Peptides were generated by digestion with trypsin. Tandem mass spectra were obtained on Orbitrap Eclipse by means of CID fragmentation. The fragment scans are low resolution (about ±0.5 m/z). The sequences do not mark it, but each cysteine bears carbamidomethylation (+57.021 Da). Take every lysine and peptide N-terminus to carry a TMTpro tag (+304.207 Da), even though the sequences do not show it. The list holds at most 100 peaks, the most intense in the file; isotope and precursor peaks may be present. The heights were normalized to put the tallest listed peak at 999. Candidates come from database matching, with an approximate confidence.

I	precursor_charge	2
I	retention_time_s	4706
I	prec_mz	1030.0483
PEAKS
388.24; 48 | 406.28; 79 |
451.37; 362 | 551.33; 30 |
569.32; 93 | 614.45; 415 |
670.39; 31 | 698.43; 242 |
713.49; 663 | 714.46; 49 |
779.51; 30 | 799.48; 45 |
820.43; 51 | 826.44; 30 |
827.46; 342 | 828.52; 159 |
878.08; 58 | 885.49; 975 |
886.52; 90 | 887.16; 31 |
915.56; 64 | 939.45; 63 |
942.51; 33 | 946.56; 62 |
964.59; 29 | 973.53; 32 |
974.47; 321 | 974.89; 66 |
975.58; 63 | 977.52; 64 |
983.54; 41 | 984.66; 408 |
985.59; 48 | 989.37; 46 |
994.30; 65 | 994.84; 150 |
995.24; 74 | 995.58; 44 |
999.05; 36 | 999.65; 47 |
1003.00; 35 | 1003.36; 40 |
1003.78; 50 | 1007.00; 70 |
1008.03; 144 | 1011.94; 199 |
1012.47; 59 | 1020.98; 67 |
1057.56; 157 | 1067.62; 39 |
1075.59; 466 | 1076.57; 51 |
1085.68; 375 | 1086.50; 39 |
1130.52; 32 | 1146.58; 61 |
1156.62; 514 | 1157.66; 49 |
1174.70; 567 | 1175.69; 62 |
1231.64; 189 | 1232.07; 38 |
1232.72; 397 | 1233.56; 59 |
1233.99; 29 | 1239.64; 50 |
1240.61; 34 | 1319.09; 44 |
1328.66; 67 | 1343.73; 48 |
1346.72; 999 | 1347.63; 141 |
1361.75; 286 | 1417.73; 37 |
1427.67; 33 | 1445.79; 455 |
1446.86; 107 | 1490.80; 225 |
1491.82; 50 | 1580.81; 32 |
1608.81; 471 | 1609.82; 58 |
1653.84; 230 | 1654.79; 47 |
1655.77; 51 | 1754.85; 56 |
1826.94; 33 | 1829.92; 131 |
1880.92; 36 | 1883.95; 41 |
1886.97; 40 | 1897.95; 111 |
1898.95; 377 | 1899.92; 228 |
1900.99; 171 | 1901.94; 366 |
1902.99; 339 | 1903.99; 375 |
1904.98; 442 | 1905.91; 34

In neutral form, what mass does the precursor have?
Using (m/z − 1.00728) × 2, the mass is 2058.082 Da.

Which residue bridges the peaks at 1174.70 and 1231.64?
Peak-to-peak difference 56.94; matches glycine (G), residue mass 57.02.

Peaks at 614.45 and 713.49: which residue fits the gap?
A residue mass of 99.07, that of valine (V), matches the observed gap of 99.04.

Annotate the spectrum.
{"1346.72": "b9", "885.49": "y5", "713.49": "y3", "1174.70": "b7", "1156.62": "b7-H2O", "1608.81": "b11", "1075.59": "b6", "1445.79": "b10", "614.45": "y2", "984.66": "y6", "1232.72": "y8", "1085.68": "y7", "451.37": "y1", "827.46": "b4", "974.47": "b5", "1361.75": "y9", "698.43": "b3", "1653.84": "y11", "1490.80": "y10", "1231.64": "b8", "828.52": "y4", "1057.56": "b6-H2O", "1347.63": "b9 isotope", "1446.86": "b10 isotope", "569.32": "b2", "886.52": "y5 isotope", "406.28": "b1", "1328.66": "b9-H2O", "1175.69": "b7 isotope", "946.56": "a5", "1233.56": "y8 isotope", "1609.82": "b11 isotope", "1076.57": "b6 isotope", "1491.82": "y10 isotope", "1157.66": "b7-H2O isotope", "714.46": "y3 isotope", "985.59": "y6 isotope", "1343.73": "y9-H2O", "1654.79": "y11 isotope", "799.48": "a4", "1086.50": "y7 isotope", "1067.62": "y7-H2O", "1417.73": "a10", "1427.67": "b10-H2O", "1580.81": "a11", "670.39": "a3", "551.33": "b2-H2O"}

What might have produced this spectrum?
  TYEEFTVGDVYK (confident)

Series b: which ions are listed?
b1, b2, b3, b4, b5, b6, b7, b8, b9, b10 and b11.